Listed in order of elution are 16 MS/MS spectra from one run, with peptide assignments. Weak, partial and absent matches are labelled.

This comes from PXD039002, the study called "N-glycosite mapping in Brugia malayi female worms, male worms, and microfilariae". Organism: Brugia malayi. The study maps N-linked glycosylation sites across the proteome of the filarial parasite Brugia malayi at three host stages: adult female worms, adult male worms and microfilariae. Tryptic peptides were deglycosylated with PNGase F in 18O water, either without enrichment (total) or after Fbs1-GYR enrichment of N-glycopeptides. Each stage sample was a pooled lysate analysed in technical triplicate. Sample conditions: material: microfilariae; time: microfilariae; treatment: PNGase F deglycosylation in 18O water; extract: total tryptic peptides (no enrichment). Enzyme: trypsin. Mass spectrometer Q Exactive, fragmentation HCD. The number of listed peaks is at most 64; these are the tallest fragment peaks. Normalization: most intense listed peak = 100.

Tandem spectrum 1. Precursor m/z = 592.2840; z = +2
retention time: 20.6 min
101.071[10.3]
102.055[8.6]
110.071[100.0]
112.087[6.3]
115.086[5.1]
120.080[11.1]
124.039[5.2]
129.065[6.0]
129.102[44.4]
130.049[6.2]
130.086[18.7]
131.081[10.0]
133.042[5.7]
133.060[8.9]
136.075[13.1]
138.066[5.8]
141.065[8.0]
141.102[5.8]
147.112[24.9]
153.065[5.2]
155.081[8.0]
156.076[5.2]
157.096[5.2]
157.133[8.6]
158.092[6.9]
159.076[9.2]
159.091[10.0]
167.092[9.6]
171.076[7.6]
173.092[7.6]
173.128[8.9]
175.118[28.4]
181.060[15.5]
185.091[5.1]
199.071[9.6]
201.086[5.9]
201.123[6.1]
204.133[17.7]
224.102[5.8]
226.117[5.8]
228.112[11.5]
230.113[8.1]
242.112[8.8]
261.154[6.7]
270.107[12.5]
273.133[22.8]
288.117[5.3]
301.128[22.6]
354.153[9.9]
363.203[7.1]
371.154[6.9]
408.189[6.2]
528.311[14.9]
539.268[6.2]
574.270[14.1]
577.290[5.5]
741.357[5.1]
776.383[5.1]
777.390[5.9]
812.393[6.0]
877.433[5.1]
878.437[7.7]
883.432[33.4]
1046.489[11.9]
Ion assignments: H immonium = 110.07 | y8+ = 883.43 | y1+ = 175.12 | a2+ = 273.13 | b2+ = 301.13 | Y immonium = 136.08 | y9+ = 1046.49 | Q immonium = 101.07 | b3-H2O+ = 354.15 | int AAS = 230.11 | y1-NH3+ = 158.09 | R-NH3 immonium = 112.09 | y7+ = 812.39 | y6+ = 741.36
Shortlist: {"HYAASHVQDR": "fairly confident, 90%"}
Calculated monoisotopic mass: 1182.5530 Da
Bond coverage: 5 of 9
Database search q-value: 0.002

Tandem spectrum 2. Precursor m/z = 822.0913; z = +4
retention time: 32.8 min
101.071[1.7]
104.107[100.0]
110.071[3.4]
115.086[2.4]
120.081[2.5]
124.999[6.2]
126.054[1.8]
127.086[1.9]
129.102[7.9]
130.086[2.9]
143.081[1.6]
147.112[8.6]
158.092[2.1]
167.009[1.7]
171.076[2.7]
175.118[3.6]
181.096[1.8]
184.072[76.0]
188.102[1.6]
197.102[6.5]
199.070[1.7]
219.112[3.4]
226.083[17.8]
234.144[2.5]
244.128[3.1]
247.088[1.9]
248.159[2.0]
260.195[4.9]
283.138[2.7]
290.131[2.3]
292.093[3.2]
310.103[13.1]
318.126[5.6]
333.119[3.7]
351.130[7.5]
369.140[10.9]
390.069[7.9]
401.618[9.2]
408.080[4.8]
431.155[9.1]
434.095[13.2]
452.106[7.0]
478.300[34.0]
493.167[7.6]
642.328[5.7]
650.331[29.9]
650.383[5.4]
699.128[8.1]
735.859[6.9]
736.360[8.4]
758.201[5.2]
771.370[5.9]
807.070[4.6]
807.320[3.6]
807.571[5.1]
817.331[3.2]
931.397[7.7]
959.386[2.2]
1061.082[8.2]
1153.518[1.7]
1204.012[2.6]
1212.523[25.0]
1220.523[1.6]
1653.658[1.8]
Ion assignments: -
Shortlist: unassigned

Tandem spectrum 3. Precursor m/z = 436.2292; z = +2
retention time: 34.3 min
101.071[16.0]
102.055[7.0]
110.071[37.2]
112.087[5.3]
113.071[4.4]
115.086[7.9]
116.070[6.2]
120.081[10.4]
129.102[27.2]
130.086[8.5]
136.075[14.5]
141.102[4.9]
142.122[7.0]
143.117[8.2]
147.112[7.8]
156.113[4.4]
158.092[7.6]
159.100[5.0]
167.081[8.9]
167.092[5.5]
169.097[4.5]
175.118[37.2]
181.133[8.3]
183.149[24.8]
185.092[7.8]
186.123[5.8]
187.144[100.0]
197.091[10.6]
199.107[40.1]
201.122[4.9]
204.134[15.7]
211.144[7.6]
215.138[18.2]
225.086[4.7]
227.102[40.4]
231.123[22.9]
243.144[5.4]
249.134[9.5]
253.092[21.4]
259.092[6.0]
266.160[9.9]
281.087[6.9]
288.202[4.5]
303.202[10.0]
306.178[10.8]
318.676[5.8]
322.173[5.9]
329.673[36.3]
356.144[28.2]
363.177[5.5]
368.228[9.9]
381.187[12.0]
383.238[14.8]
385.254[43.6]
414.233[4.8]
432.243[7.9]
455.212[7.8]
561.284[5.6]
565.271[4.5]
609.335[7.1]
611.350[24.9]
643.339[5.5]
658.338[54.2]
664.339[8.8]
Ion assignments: b2+ = 227.10 | a2+ = 199.11 | y1+ = 175.12 | b4+ = 455.21 | y1-NH3+ = 158.09 | a1+ = 102.06 | b3-H2O+ = 322.17 | R-NH3 immonium = 112.09 | y2+ = 288.20
Shortlist: {"EPIDEIR": "doubtful, 35%", "IPDEELR": "doubtful, 10%"}
The fragments do not clearly separate these candidates.

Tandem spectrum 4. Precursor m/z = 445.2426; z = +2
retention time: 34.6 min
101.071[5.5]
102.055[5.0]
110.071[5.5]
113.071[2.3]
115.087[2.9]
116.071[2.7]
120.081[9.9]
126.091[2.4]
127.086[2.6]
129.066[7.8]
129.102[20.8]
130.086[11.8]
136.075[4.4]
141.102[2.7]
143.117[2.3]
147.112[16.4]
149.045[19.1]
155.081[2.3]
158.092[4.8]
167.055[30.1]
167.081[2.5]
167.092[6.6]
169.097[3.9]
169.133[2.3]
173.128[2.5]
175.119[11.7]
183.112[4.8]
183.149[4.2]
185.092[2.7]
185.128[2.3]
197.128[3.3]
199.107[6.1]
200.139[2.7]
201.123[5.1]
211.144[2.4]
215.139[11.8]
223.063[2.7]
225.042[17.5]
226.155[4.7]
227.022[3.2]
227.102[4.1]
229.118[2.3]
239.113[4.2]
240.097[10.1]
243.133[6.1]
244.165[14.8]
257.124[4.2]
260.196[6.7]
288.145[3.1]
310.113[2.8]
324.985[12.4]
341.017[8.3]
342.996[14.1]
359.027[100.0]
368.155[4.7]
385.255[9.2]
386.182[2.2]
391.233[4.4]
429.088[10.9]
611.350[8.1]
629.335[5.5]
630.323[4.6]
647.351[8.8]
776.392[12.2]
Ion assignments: y1-H2O+ = 129.10 | y1+ = 147.11 | y2+ = 244.17 | y6+ = 776.39 | a2+ = 215.14 | y1-NH3+ = 130.09 | F immonium = 120.08 | y5+ = 647.35 | b2+ = 243.13 | Q immonium = 101.07 | E immonium = 102.06 | y2-H2O+ = 226.16 | y5-NH3+ = 630.32 | y3+ = 391.23
Shortlist: {"IEQQFPK": "fairly confident, 85%"}
Calculated monoisotopic mass: 888.4705 Da
Bond coverage: 5 of 6
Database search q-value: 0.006

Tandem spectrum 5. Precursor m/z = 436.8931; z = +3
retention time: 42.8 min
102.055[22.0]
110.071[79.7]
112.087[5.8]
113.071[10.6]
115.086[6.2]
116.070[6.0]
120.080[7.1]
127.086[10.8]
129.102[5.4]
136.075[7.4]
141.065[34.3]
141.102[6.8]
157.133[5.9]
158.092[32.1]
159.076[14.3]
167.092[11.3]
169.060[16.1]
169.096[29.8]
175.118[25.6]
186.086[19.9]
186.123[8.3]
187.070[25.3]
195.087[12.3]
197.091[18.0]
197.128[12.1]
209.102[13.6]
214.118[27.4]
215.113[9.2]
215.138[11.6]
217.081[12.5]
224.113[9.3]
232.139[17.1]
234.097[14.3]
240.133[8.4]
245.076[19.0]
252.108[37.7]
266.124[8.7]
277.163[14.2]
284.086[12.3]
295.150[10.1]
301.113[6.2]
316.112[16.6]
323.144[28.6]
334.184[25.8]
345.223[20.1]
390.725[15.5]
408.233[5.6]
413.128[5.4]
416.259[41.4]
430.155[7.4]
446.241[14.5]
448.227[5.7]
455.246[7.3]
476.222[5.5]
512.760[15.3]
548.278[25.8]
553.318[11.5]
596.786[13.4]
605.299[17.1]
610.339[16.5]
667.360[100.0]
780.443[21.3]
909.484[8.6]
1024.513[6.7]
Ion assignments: H immonium = 110.07 | y1-NH3+ = 158.09 | b2+ = 214.12 | y9++ = 548.28 | y1+ = 175.12 | b2-NH3+ = 197.09 | y2+ = 232.14 | y2-NH3+ = 215.11 | a2+ = 186.12 | R-NH3 immonium = 112.09
Shortlist: {"NVPLWHC(cam)AVGR": "tentative, 60%"}

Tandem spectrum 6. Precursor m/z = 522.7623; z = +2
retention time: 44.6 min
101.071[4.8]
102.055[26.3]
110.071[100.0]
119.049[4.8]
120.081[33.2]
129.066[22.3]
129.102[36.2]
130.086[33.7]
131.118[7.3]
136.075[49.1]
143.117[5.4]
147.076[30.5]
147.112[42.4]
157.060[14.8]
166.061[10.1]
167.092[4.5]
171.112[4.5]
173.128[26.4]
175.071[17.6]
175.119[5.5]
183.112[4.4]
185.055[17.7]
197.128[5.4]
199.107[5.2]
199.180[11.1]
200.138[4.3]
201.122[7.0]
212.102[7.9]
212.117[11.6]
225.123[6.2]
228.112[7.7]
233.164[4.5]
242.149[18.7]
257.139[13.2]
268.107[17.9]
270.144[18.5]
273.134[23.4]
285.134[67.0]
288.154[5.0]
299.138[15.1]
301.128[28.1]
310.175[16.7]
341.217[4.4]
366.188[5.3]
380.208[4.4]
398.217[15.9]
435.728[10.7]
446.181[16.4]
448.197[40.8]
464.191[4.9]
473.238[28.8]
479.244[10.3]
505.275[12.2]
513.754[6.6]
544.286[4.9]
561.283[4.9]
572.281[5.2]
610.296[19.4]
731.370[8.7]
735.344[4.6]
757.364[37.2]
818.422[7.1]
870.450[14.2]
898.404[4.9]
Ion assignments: -
Shortlist: unknown

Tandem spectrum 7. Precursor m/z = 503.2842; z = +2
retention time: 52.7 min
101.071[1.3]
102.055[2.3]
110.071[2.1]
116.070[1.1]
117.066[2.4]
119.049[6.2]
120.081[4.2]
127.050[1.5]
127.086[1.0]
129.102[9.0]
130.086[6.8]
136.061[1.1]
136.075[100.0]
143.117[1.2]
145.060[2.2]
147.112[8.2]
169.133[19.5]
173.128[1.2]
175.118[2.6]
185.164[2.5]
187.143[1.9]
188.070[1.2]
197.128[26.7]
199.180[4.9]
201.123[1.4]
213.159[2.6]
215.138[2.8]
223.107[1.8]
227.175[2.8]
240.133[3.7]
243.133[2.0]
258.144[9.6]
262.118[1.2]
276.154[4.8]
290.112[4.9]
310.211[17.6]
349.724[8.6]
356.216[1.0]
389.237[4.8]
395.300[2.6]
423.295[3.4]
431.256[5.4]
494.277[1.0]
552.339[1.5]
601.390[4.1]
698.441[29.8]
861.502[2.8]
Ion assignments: Y immonium = 136.08 | y6+ = 698.44 | int PV = 197.13 | int PV-CO = 169.13 | int PVL = 310.21 | y2-H2O+ = 258.14 | y1-H2O+ = 129.10 | y6++ = 349.72 | y1+ = 147.11 | y1-NH3+ = 130.09 | y7++ = 431.26 | int LI-CO = 199.18 | b3-H2O+ = 290.11 | y2+ = 276.15 | y3+ = 389.24 | y5+ = 601.39 | int PVLI = 423.30 | int LI = 227.18 | int IE-CO = 215.14 | y7+ = 861.50 | int VL = 213.16 | int VL-CO = 185.16 | a2+ = 117.07 | E immonium = 102.06 | b2+ = 145.06 | int IE = 243.13 | int PVLIE = 552.34 | b2-H2O+ = 127.05 | precursor-H2O++ = 494.28 | int LIE = 356.22
Shortlist: {"GSYPVLIEK": "fairly confident, 95%"}
Calculated monoisotopic mass: 1004.5542 Da
Bond coverage: 6 of 8
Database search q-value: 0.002

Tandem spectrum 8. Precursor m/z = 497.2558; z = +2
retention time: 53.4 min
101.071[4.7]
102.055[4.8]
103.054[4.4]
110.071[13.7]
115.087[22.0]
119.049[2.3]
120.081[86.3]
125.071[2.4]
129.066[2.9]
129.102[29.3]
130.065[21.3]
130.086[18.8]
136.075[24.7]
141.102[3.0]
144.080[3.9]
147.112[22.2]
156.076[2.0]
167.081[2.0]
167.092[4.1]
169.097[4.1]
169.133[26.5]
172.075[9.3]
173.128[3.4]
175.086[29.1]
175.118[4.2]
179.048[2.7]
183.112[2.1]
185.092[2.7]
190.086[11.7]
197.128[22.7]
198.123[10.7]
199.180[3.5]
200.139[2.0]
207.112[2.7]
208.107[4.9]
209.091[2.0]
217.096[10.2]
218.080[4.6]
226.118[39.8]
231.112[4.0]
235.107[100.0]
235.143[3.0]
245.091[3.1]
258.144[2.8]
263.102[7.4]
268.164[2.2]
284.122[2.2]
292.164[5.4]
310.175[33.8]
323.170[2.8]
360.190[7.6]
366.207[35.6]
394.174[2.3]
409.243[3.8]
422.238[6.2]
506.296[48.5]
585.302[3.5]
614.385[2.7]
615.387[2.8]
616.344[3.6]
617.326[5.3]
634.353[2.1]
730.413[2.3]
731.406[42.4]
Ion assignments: a2+ = 235.11 | F immonium = 120.08 | y4+ = 506.30 | y6+ = 731.41 | int PQ = 226.12 | y6++ = 366.21 | y2+ = 310.18 | y1-H2O+ = 129.10 | int PV-CO = 169.13 | Y immonium = 136.08 | int PV = 197.13 | y1+ = 147.11 | y1-NH3+ = 130.09 | int PQ-CO = 198.12 | int PVY = 360.19 | b2+ = 263.10 | int PQPV = 422.24 | y2-H2O+ = 292.16 | y5-NH3+ = 617.33 | Q immonium = 101.07 | y3+ = 409.24 | int PQPVY = 585.30 | b2-H2O+ = 245.09 | int PQP = 323.17 | y5+ = 634.35
Shortlist: {"DFPQPVYK": "confident, 98%"}
Calculated monoisotopic mass: 992.4967 Da
Bond coverage: 6 of 7
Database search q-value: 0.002

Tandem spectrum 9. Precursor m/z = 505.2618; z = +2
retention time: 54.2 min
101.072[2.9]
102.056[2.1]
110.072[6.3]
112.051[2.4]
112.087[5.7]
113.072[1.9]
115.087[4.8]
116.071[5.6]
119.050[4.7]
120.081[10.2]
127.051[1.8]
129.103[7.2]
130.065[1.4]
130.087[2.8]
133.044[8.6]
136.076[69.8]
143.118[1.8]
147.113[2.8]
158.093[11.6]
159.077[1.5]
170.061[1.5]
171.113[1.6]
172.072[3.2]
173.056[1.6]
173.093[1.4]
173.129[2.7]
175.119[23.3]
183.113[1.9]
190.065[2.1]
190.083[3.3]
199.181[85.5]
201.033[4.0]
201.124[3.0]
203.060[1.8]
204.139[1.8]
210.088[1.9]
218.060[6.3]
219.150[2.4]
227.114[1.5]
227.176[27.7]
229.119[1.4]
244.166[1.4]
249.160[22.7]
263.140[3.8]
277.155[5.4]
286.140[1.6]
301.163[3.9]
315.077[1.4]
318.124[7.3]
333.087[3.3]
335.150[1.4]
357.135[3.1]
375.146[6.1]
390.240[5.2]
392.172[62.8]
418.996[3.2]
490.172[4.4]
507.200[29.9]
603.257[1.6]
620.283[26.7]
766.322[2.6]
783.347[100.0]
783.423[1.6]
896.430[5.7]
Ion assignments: y6+ = 783.35 | a2+ = 199.18 | Y immonium = 136.08 | y3+ = 392.17 | y4+ = 507.20 | b2+ = 227.18 | y5+ = 620.28 | y1+ = 175.12 | int IY-CO = 249.16 | y1-NH3+ = 158.09 | C(cam) immonium = 133.04 | y2-NH3+ = 318.12 | int GC(cam) = 218.06 | y3-NH3+ = 375.15 | y7+ = 896.43 | R-NH3 immonium = 112.09 | int IY = 277.16 | b3+ = 390.24 | y4-NH3+ = 490.17 | int DGC(cam) = 333.09 | int LD-CO = 201.12 | y6-NH3+ = 766.32 | int GC(cam)-CO = 190.07 | int DG = 173.06 | int LDG = 286.14 | y5-NH3+ = 603.26 | y2+ = 335.15 | int LD = 229.12
Shortlist: {"LIYLDGC(cam)R": "confident, 99%"}
Calculated monoisotopic mass: 1008.5063 Da
Bond coverage: 7 of 7
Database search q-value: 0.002

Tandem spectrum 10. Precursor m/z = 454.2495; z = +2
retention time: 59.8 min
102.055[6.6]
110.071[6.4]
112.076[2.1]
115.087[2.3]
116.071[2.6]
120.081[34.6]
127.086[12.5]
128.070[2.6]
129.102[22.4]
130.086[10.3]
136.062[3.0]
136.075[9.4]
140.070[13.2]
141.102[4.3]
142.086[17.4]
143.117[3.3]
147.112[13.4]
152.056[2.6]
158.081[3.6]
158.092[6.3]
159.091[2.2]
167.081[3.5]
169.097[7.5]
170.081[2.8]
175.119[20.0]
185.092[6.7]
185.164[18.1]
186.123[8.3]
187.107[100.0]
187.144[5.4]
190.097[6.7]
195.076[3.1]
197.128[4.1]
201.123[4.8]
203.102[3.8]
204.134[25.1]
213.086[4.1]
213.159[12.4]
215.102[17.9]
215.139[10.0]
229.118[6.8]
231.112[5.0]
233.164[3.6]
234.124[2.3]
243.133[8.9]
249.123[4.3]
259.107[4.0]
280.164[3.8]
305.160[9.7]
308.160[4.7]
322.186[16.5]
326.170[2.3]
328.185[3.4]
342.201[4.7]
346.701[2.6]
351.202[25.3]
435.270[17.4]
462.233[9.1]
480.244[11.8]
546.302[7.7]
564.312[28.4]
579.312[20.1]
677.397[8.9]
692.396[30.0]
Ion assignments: F immonium = 120.08 | y4+ = 564.31 | y1+ = 175.12 | y3+ = 435.27 | y2+ = 322.19 | y2-NH3+ = 305.16 | y5+ = 677.40 | y4-H2O+ = 546.30 | a1+ = 102.06 | y1-NH3+ = 158.09 | b2-H2O+ = 213.09 | a2+ = 203.10 | b3-H2O+ = 326.17
Shortlist: {"ETIEIFR": "fairly confident, 95%"}
Calculated monoisotopic mass: 906.4811 Da
Bond coverage: 5 of 6
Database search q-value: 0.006

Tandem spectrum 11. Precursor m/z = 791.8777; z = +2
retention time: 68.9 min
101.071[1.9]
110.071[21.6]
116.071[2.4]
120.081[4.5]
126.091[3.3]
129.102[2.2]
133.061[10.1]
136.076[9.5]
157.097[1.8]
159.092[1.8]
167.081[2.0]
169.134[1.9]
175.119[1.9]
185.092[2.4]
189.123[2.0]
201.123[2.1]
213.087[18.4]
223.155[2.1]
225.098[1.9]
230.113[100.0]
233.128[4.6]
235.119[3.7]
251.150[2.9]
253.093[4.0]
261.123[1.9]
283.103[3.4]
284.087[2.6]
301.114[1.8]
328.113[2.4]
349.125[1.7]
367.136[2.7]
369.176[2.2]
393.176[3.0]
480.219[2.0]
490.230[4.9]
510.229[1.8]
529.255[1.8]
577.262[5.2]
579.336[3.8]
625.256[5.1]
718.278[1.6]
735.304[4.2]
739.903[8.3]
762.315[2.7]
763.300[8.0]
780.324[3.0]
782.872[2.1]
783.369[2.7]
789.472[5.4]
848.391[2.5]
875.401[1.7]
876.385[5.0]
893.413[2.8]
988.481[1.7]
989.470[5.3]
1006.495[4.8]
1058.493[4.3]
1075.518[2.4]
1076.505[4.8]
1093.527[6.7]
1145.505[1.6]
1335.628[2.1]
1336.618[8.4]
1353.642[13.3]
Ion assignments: -
Shortlist: unassigned

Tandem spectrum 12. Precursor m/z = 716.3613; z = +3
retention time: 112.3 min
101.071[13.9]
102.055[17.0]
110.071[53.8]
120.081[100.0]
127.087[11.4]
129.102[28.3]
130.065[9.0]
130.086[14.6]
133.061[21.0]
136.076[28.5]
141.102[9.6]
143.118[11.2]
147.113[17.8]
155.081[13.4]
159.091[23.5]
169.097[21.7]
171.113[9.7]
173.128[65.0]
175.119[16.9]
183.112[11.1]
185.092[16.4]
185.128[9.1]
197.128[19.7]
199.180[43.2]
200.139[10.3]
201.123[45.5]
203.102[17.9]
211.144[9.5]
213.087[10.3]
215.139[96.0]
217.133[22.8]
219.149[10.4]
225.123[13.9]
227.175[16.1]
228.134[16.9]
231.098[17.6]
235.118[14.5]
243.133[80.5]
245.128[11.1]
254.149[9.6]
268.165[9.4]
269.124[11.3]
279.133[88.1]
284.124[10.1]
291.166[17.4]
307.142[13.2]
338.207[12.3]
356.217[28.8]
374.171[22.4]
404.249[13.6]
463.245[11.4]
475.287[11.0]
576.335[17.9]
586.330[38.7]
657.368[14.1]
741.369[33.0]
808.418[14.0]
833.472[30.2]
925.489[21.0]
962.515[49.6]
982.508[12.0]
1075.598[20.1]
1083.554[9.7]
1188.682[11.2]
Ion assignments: F immonium = 120.08 | y5+ = 586.33 | y9+ = 925.49 | a2+ = 203.10 | b2+ = 231.10 | E immonium = 102.06 | y1+ = 175.12 | y6+ = 657.37 | y10+ = 982.51 | y9++ = 463.25 | b2-H2O+ = 213.09 | y11+ = 1083.55
Shortlist: {"TETPFEIFVTGPGNAPSNIR": "fairly confident, 90%"}
Calculated monoisotopic mass: 2146.0695 Da
Bond coverage: 7 of 19
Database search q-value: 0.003
Further peaks fit a co-eluting peptide: ELLIESAVTALGSK [z=2] - y1+ = 147.11 | b2+ = 243.13 | y3+ = 291.17 | b3+ = 356.22 | y4+ = 404.25 | y5+ = 475.29 | y6+ = 576.34 | y9+ = 833.47 | y10+ = 962.52 | y11+ = 1075.60 | y12+ = 1188.68

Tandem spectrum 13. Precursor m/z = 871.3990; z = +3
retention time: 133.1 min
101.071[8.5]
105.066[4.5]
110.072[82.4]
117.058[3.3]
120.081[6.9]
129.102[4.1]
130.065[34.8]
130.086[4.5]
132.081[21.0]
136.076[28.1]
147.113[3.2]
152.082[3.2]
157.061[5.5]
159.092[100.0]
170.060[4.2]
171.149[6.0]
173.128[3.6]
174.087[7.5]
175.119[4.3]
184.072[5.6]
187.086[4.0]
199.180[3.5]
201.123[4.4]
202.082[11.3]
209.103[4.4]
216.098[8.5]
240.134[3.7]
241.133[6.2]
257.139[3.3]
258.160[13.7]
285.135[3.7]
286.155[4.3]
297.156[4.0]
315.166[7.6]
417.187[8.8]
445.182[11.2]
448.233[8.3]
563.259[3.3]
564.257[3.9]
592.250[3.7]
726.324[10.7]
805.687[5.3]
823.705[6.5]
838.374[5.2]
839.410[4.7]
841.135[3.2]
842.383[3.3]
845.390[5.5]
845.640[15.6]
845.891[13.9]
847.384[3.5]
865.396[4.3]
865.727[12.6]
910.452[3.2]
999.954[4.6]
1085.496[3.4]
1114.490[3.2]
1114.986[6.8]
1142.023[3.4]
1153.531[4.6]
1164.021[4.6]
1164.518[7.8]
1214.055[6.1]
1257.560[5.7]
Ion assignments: -
Shortlist: unassigned

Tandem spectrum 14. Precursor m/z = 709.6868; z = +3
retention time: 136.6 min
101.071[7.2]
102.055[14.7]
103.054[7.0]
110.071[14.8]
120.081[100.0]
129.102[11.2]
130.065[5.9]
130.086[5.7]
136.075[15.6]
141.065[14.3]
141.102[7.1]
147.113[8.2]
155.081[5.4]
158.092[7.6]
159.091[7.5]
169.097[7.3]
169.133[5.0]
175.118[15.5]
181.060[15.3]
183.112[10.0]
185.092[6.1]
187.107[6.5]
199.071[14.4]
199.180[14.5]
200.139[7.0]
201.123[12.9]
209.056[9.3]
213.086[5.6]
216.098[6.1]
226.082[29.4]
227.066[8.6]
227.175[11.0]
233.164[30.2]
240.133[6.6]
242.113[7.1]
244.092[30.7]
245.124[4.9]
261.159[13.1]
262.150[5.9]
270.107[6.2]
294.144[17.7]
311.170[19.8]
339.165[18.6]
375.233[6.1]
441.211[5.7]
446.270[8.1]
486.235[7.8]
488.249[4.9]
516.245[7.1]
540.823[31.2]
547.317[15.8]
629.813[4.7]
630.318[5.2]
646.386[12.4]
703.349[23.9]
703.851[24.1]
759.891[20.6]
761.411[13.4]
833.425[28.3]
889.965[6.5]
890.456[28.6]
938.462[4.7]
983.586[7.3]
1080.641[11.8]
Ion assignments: -
Shortlist: not identified

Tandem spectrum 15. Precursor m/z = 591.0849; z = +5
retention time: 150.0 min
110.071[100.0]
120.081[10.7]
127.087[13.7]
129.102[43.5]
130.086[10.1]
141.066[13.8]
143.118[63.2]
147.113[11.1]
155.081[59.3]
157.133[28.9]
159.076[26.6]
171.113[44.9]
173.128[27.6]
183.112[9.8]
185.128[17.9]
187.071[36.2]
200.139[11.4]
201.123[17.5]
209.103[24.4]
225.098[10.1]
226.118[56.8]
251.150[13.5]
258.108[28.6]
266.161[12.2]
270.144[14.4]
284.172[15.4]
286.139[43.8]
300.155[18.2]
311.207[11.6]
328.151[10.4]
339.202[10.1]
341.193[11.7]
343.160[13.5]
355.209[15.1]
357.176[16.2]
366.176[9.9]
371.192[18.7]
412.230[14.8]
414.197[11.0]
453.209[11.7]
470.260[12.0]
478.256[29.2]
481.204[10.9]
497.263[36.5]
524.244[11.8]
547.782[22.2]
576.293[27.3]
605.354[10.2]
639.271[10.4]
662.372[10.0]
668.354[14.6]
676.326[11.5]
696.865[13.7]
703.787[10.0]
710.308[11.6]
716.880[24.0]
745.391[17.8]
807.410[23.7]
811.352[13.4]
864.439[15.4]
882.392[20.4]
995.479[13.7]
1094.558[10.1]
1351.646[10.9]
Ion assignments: -
Shortlist: unidentified

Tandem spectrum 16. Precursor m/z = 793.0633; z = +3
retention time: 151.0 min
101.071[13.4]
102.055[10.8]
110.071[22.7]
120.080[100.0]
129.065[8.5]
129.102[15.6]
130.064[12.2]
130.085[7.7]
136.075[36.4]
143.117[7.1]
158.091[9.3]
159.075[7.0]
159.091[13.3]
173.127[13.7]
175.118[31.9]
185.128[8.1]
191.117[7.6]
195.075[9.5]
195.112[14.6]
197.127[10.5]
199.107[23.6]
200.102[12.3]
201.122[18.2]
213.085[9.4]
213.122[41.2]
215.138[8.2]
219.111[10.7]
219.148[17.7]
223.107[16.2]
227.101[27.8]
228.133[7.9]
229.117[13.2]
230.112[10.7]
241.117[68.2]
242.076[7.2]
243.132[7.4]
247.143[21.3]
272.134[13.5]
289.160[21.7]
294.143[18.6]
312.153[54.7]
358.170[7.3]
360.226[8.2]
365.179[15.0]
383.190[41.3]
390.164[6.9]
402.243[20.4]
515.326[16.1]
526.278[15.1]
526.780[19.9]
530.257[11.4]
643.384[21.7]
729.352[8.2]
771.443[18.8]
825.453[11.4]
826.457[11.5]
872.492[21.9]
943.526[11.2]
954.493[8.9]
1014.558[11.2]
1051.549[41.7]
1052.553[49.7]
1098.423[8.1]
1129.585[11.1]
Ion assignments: -
Shortlist: no confident match